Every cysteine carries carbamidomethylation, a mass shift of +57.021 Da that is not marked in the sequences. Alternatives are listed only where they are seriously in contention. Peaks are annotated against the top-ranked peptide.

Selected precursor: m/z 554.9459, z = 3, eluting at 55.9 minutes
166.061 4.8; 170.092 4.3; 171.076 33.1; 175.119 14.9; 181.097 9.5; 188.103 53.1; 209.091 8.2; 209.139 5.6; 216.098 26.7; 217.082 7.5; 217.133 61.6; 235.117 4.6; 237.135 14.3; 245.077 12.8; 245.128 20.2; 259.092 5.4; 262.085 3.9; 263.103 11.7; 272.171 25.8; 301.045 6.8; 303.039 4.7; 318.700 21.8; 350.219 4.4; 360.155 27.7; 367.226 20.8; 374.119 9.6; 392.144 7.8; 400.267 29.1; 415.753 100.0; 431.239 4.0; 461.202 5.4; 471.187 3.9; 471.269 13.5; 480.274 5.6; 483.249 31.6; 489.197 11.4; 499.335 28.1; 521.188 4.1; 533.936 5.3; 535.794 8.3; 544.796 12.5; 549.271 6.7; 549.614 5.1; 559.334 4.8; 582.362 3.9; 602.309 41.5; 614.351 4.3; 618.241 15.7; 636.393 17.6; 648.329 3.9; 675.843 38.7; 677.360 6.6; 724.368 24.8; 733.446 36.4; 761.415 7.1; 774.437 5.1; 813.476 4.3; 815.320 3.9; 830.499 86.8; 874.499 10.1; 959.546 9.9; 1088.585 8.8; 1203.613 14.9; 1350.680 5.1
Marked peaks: 175.119 [y1], 188.103 [a2], 209.139 [HV-28 internal], 216.098 [b2], 217.082 [DE-28 internal], 217.133 [PF-28 internal], 235.117 [PH internal], 237.135 [HV internal], 245.077 [DE internal], 245.128 [PF internal], 259.092 [EE internal], 263.103 [FD internal], 272.171 [y2], 318.700 [y5^2+], 360.155 [PFD internal], 367.226 [y6^2+], 374.119 [DEE internal], 392.144 [FDE internal], 400.267 [y3], 415.753 [y7^2+], 431.239 [PPHV internal], 461.202 [TPFD internal], 471.269 [y8-18^2+], 480.274 [y8^2+], 483.249 [y12^3+], 489.197 [PFDE internal], 499.335 [y4], 521.188 [FDEE internal], 535.794 [y9-18^2+], 544.796 [y9^2+], 549.271 [prec-17^3+], 559.334 [PPHVK internal], 602.309 [y10^2+], 618.241 [PFDEE internal], 636.393 [y5], 675.843 [y11^2+], 724.368 [y12^2+], 733.446 [y6], 813.476 [y7-17], 815.320 [b7-18], 830.499 [y7], 959.546 [y8], 1088.585 [y9], 1203.613 [y10], 1350.680 [y11]
Candidates, best first:
#1 NTPFDEEPPHVKPR - 99%
PTMs: none; Error: -0.2 ppm; Explained intensity: 87%; Cleavages seen: 12 of 13; Taxon: Ruegeria pomeroyi; Precursor neutral mass: 1661.816 Da; Stretches of unproven order: N1-T2

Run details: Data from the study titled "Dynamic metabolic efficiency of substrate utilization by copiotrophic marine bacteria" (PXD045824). Organisms in this study: Alteromonas macleodii and Ruegeria pomeroyi DSS-3. Conditions of this sample: strain: DSS-3; material: cells; medium: acetate. Proteins were proteolysed with trypsin. What were the spectra measured on? Orbitrap Fusion.